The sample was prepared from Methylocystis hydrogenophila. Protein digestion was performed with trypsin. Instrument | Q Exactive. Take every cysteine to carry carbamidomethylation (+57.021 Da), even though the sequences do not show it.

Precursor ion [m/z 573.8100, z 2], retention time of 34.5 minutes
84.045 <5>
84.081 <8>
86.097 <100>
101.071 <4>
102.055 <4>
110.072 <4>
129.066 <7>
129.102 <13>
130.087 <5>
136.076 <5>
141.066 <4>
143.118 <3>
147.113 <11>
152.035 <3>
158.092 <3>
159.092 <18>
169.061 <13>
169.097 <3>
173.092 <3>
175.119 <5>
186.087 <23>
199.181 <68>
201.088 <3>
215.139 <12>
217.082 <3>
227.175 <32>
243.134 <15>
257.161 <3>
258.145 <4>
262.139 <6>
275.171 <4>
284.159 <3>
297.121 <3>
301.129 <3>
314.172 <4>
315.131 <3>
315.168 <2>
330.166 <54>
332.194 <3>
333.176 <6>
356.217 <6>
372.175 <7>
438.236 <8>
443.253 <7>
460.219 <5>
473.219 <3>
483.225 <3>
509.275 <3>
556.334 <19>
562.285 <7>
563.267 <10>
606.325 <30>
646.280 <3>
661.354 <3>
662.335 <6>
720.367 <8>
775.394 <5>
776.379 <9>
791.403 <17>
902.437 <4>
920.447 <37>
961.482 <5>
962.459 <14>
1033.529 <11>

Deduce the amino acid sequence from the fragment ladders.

Precursor m/z 573.8100 at 2+ works out to 1145.605 Da neutral mass.

y series, C-terminal residue first, counted from water plus a proton (19.018):
y1 147.113: +128.095 = K
y2 275.171: +128.058 = Q
y3 438.236: +163.065 = Y
y4 509.275: +71.039 = A
y5 606.325: +97.050 = P
y6 720.367: +114.042 = N
y7 791.403: +71.036 = A
y8 920.447: +129.044 = E
y9 1033.529: +113.082 = L/I
Step from the final y ion to the whole peptide (MH+): 113.08 = L/I

The b-ion series, read from the N-terminus, with a start of 1.007 (one proton):
b2 227.175: +226.168 = tentatively L/I + L/I
b3 356.217: +129.042 = E

The peptide assignment is ILEANPAYQK, for which the calculated mass is 1145.608 Da. The mass differences alone cannot distinguish L from I.

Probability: 99%
Ions assigned:
ion	m/z
imm E-H2O	84.045
imm K-NH3	84.081
imm L/I	86.097
imm Q	101.071
imm E	102.055
y(1)-H2O	129.102
y(1)-NH3	130.087
imm Y	136.076
y(1)	147.113
int AN-CO	158.092
int PA	169.097
int EA-CO	173.092
int AN	186.087
a(2)	199.181
int EA	201.088
int LE-CO	215.139
b(2)	227.175
int LE	243.134
y(2)-H2O	257.161
y(2)-NH3	258.145
y(2)	275.171
int EAN-H2O	297.121
int LEA	314.172
int EAN	315.131
b(3)	356.217
y(3)	438.236
int PAYQ	460.219
y(4)	509.275
y(5)	606.325
y(6)	720.367
y(7)	791.403
y(8)-H2O	902.437
y(8)	920.447
y(9)	1033.529